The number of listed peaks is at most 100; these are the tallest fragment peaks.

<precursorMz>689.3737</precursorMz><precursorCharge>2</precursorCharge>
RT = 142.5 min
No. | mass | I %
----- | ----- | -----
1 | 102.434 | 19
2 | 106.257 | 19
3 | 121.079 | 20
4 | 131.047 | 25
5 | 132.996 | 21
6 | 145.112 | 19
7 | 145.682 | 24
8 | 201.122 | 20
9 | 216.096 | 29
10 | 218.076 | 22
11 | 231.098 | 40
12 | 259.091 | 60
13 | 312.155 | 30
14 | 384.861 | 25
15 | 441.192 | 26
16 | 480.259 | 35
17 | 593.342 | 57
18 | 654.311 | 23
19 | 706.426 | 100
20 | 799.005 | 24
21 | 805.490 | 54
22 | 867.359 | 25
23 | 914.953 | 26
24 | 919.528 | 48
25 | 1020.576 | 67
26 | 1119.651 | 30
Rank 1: EEVTNVIIFTGR (confidence 99%)
Elemental formula: C61H100N16O20
Theoretical neutral mass: 1376.7300 Da
Fragment matches: 201.122 int. VT | 216.096 int. TN | 231.098 a2 | 259.091 b2 | 441.192 b4-H2O | 480.259 y4 | 593.342 y5 | 654.311 b6-H2O | 706.426 y6 | 805.490 y7 | 919.528 y8 | 1020.576 y9 | 1119.651 y10

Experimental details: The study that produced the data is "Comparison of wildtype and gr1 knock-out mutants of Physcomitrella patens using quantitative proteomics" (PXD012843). organism=Physcomitrium patens. Recorded for this sample: material: protonema; treatment: low light; mixed genotypes: wild type background (plastid roGFP2 sensor line) and gr1 knockout. The sample was digested using trypsin. Instrument: Q Exactive; fragmentation: HCD.